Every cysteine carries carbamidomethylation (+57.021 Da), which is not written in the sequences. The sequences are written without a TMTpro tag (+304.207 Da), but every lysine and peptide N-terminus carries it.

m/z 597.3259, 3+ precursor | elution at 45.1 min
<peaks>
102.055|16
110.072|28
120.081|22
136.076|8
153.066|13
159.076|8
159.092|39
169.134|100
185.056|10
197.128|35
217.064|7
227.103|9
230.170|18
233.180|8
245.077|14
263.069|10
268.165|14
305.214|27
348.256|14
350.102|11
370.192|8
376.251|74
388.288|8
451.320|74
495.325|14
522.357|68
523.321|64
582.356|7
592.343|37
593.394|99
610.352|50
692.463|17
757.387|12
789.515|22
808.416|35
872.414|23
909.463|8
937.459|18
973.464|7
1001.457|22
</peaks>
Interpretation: AFSM(ox)DEPVAAK
Match confidence: 99%
Modifications: oxidation on M4
Chemical formula: C67[13C]14H130N14[15N]4O24S
Calculated monoisotopic mass: 1788.9577 Da
Explained intensity: 85%
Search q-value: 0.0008
From protein: G-protein coupled receptor family C group 5 member C (GPRC5C, Q9NQ84)
Location: 342-352
Organism: Homo sapiens
Residues whose order the peaks leave open: none
Fragment annotation:
| m/z | ion |
|---|---|
| 102.055 | E immonium |
| 120.081 | F immonium |
| 169.134 | int. PV-CO |
| 197.128 | int. PV |
| 227.103 | int. EP |
| 245.077 | int. DE |
| 263.069 | int. M(ox)D |
| 268.165 | int. PVA |
| 305.214 | whole tag |
| 348.256 | a1+ |
| 350.102 | int. SM(ox)D |
| 376.251 | b1+ |
| 451.320 | y1+ |
| 495.325 | a2+ |
| 522.357 | y2+ |
| 523.321 | b2+ |
| 582.356 | a3+ |
| 592.343 | b3-H2O+ |
| 593.394 | y3+ |
| 610.352 | b3+ |
| 692.463 | y4+ |
| 757.387 | b4+ |
| 789.515 | y5+ |
| 808.416 | b5-CH4SO+ |
| 872.414 | b5+ |
| 937.459 | b6-CH4SO+ |
| 973.464 | a6+ |
| 1001.457 | b6+ |

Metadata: organism=Homo sapiens. Conditions of this sample: strain: PC3; fraction: 8. The digest was prepared with trypsin. Measured on Q Exactive (HCD).